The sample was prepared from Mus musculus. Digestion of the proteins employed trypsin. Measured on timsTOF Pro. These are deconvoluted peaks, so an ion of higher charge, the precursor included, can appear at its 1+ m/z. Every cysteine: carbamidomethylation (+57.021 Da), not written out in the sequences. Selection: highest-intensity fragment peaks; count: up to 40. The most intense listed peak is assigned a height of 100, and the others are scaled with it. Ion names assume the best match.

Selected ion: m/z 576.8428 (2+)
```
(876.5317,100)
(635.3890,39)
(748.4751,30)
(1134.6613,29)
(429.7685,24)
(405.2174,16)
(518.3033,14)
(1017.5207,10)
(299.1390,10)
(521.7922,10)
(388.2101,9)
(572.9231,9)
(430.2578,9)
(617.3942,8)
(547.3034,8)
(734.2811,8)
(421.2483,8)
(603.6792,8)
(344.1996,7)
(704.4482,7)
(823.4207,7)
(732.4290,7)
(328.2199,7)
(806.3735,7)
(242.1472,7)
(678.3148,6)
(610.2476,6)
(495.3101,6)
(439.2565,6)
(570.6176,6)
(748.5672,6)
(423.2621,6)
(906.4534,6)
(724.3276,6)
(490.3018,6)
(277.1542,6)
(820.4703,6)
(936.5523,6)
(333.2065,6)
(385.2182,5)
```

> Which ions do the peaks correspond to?
ion	m/z
y6	876.5317
y4	635.3890
y5	748.4751
b3	405.2174
b4	518.3033
y6-NH3(2+)	430.2578
y3	421.2483
b5	732.4290
y7(2+)	495.3101
a4	490.3018
b2	277.1542

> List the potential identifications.
YIQIK[hydroxyisobutyryl]FVR
How sure: probable